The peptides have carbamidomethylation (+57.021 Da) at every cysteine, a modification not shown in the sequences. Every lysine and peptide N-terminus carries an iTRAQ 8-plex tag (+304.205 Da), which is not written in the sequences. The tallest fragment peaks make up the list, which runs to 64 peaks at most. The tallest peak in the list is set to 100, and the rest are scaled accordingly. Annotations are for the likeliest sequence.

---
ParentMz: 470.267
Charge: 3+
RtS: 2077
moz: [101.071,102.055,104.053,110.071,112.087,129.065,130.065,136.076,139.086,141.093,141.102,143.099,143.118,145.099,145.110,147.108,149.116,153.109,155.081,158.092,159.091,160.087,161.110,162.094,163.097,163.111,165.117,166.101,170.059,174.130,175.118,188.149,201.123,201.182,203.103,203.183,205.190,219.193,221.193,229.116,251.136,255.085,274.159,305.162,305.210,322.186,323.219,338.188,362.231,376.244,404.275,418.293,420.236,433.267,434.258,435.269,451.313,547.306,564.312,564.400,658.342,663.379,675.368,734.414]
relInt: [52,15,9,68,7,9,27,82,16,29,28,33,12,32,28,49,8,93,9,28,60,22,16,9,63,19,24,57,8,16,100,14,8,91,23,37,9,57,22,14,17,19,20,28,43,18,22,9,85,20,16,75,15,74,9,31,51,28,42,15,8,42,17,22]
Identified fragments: 101.071 = imm Q; 102.055 = imm E; 112.087 = imm R-NH3; 158.092 = y_1-NH3; 175.118 = y_1; 305.162 = y_2-NH3; 305.210 = whole tag; 322.186 = y_2; 362.231 = b_1; 433.267 = b_2; 435.269 = y_3; 547.306 = b_3; 564.312 = y_4; 658.342 = b_4-NH3; 663.379 = y_5; 675.368 = b_4; 734.414 = y_6
Top hit: GANQAVELFR
Match confidence: confident
Chemical formula: C55[13C]7H101N18[15N]O18
Matched intensity: 32%
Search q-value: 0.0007
Observed mass: 1407.779 Da

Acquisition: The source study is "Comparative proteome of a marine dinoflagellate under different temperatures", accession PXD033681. Derived from Prorocentrum donghaiense. Recorded for this sample: material: cells; medium: K medium in filtered seawater (30 psu); itraq mix: 19, 22, 25 and 28 °C, two biological replicates each. Protease used: trypsin. The instrument was Q Exactive, and the fragmentation method was HCD.